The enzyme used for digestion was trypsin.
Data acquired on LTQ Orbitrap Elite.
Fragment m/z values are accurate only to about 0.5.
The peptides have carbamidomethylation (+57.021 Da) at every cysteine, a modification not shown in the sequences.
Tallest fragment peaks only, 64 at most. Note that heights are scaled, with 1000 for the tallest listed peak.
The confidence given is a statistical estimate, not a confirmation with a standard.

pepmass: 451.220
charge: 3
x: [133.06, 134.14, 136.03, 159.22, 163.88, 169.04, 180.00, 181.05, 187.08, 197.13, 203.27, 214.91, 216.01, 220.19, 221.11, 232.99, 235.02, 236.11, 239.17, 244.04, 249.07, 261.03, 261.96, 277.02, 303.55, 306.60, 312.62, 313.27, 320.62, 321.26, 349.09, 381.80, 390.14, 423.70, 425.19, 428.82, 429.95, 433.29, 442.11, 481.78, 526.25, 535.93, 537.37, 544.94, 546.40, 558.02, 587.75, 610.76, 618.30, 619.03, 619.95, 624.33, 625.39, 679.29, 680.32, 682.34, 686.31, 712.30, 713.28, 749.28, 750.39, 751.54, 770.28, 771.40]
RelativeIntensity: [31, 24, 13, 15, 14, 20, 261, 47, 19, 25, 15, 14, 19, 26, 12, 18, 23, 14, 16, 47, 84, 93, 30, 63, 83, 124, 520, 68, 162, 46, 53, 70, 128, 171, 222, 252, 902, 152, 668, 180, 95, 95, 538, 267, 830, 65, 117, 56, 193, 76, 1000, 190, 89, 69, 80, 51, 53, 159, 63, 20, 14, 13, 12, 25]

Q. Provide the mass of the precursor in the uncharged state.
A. 1350.638 Da, i.e. (m/z − 1.00728) × 3.

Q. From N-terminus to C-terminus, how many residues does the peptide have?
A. 13 residues.

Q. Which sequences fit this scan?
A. LM(+15.99)ELHGEGSSSGK(+4.03)
ID confidence: very strong, 99%

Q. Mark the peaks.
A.
619.95: y12++
546.40: y11++
442.11: b8++
537.37: y11-H2O++
425.19: y9++
481.78: y10++
320.62: b5++
712.30: y8
433.29: b8-H2O++
390.14: b3
526.25: y6
261.03: b2
679.29: b6-H2O
713.28: y8 13C
349.09: b6++
133.06: y1-H2O

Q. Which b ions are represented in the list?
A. b2, b3, b5, b6 and b8.

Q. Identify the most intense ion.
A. It is y12++ at m/z 619.95: the last 12 residues (MELHGEGSSSGK), charge 2+.

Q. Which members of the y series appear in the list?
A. y6, y8, y9, y10, y11 and y12.